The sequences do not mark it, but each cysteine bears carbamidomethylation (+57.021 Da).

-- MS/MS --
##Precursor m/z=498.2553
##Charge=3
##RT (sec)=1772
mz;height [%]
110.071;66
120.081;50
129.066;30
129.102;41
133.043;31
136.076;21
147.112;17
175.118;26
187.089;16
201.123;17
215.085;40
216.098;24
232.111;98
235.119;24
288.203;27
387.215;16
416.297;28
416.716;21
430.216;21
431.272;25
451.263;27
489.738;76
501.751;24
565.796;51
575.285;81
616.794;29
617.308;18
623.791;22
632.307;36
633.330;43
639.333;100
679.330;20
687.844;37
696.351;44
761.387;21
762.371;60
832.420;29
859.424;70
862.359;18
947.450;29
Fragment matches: 120.08: imm(F); 129.10: y1-H2O; 147.11: y1; 216.10: b2; 416.30: y3; 451.26: y7++; 565.80: y9++; 639.33: y10++; 687.84: y11-NH3++; 696.35: y11++
Peptide: TNFNDRAEEIRK
Estimated confidence: 99%
Also possible: none close
Modifications: none
Calculated monoisotopic mass: 1491.7430 Da
Mass error: +0.7 ppm
Backbone bonds with an ion: 6 of 11
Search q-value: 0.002
Species: Mytilus edulis
Precursor neutral mass: 1491.744 Da

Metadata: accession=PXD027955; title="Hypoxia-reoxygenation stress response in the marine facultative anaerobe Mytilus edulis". Material from Mytilus edulis was analysed. Experimental condition: material: digestive gland mitochondria; extract: phosphoprotein enrichment; treatment: normoxic control. Protease for the digest: trypsin. Measured on Q Exactive.